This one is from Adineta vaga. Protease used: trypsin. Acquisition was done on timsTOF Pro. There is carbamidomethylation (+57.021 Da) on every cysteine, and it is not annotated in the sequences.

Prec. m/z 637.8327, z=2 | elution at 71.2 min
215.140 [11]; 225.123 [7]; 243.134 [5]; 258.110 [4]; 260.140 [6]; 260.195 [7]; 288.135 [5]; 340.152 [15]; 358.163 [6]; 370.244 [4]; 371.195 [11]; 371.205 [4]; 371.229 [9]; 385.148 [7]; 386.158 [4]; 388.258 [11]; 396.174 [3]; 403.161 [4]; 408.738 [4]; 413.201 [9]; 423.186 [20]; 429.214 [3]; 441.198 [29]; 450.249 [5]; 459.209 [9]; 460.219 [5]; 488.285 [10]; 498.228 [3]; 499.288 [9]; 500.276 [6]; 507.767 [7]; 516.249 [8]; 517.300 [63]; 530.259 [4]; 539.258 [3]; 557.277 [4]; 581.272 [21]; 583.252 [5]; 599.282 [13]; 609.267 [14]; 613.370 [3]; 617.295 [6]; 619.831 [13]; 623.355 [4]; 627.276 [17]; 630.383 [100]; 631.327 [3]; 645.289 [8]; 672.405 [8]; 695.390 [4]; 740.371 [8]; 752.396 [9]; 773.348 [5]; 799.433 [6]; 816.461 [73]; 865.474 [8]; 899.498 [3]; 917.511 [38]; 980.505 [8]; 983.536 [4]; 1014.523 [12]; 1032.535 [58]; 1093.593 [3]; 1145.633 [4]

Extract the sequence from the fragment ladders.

At charge 2+, a precursor m/z of 637.8327 gives a neutral mass of 1273.651 Da.

y ladder (C-terminus first), start = water + proton (19.018):
y2 260.195: +241.177 = possibly K + L/I
y3 388.258: +128.063 = Q
y4 517.300: +129.042 = E
y5 630.383: +113.083 = L/I
y6 816.461: +186.078 = W
y7 917.511: +101.050 = T
y8 1032.535: +115.024 = D
y9 1145.633: +113.098 = L/I
The whole peptide (MH+) lies 129.03 above the last y ion, matching E

In the b series, reading runs from the N-terminus and begins at a proton (1.007):
b2 243.134: +242.127 = possibly E + L/I, or K + N
b3 358.163: +115.029 = D
b4 459.209: +101.046 = T
b5 645.289: +186.080 = W

These singly charged ions give only part of the sequence: ELDTWLEQ<gap 241.177>. Mass does not tell L from I, so L stands for either.

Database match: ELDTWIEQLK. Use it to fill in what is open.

241.177: LK, 241.179 by calculation
Total: 1273.655 Da calculated, 1273.651 Da from the precursor.

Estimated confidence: almost certain
Peak identities:
y(2): 260.20
y(3): 388.26
y(4): 517.30
y(5): 630.38
y(6): 816.46
y(6)^2+: 408.74
y(7): 917.51
y(8): 1032.54
y(9): 1145.63
b(2): 243.13
b(3): 358.16
b(4): 459.21
b(5): 645.29
y(3)-H2O: 370.24
y(3)-NH3: 371.23
y(4)-H2O: 499.29
y(4)-NH3: 500.28
y(6)-NH3: 799.43
y(7)-H2O: 899.50
y(7)-H2O^2+: 450.25
y(8)-H2O: 1014.52
y(8)-H2O^2+: 507.77
b(2)-H2O: 225.12
b(3)-H2O: 340.15
b(4)-H2O: 441.20
b(5)-H2O: 627.28
b(6)-H2O: 740.37
a(2): 215.14
a(5): 617.30
internal EQ: 258.11
internal TW-CO: 260.14
internal TW: 288.14
internal IEQ: 371.20
internal DTW: 403.16
internal WIE: 429.21
internal LDTW: 516.25
internal TWIE: 530.26
internal WIEQ: 557.28